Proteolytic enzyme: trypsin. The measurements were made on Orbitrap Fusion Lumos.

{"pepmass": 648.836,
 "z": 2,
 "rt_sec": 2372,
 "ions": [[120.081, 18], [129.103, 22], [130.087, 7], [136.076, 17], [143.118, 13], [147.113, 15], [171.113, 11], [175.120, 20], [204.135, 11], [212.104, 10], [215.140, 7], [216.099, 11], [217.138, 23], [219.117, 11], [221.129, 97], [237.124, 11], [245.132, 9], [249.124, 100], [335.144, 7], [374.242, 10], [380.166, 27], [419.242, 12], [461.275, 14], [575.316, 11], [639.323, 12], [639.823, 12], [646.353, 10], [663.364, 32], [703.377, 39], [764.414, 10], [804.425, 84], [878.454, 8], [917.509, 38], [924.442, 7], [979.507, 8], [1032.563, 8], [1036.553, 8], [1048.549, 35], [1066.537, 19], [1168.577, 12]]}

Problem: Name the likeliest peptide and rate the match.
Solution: TFMITGANSGIGK
How sure: 0.99

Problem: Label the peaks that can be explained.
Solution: 147.11 y1+ | 204.14 y2+ | 374.24 y4+ | 461.28 y5+ | 575.32 y6+ | 646.35 y7+ | 703.38 y8+ | 804.43 y9+ | 917.51 y10+ | 1048.55 y11+ | 249.12 b2+ | 380.17 b3+ | 129.10 y1-H2O+ | 130.09 y1-NH3+ | 221.13 a2+ | 143.12 internal-GI-CO | 171.11 internal-GI | 215.14 internal-IT | 217.14 internal-MI-CO | 245.13 internal-MI | 120.08 immonium F

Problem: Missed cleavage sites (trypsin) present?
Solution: Count: 0.

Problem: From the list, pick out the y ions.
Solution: y1, y2, y4, y5, y6, y7, y8, y9, y10 and y11.

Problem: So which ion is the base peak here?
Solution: The peak at m/z 249.124 is the ion b2+, which here means the first 2 residues (TF), charge 1+.

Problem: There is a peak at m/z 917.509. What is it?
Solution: You are looking at y10+ at m/z 917.509, which corresponds to the last 10 residues (ITGANSGIGK), charge 1+.